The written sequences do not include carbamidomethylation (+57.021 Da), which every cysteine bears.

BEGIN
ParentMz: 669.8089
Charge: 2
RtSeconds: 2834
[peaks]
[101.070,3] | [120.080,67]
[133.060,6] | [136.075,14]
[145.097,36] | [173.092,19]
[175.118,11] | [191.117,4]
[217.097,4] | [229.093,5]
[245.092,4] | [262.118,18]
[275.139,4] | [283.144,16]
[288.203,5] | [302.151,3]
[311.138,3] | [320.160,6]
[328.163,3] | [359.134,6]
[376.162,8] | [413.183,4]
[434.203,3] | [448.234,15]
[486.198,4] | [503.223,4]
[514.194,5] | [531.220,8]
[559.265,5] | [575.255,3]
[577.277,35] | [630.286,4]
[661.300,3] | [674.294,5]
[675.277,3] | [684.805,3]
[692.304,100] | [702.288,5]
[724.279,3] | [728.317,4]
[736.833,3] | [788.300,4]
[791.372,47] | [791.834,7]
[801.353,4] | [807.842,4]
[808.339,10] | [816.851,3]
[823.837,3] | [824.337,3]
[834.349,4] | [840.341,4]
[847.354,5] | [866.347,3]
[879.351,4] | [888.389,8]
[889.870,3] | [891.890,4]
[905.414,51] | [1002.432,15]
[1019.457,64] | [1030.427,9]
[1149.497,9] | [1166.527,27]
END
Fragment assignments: 175.118 y_1, 288.203 y_2, 448.234 y_3, 577.277 y_4, 692.304 y_5, 791.372 y_6, 905.414 y_7, 1019.457 y_8, 1166.527 y_9, 173.092 b_2, 320.160 b_3, 434.203 b_4, 559.265 y_4-H2O, 674.294 y_5-H2O, 675.277 y_5-NH3, 888.389 y_7-NH3, 1002.432 y_8-NH3, 1149.497 y_9-NH3, 575.255 y_9-NH3++, 302.151 b_3-H2O, 531.220 b_5-NH3, 630.286 b_6-NH3, 145.097 a_2, 661.300 p-NH3++, 229.093 internal NN, 262.118 internal FN, 328.163 internal NNV, 376.162 internal FNN, 120.080 imm F
Sequence: TAFNNVDECLR
Est. probability: 99%
PTMs: only the fixed ones | Monoisotopic mass: 1337.6034 Da | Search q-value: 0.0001 | Protein match: DUF7880 domain-containing protein (KIW84_051205, A0A9D4WKL1) | Protein positions: 139-149 | Protein's organism: Pisum sativum | Neutral mass: 1337.603 Da

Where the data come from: The sample was taken from Lathyrus oleraceus. The sample: material: chloroplast membrane fraction; extract: sucrose gradient membrane fraction, in-gel tryptic digest. Proteolysis: trypsin. Acquisition instrument: Orbitrap Eclipse.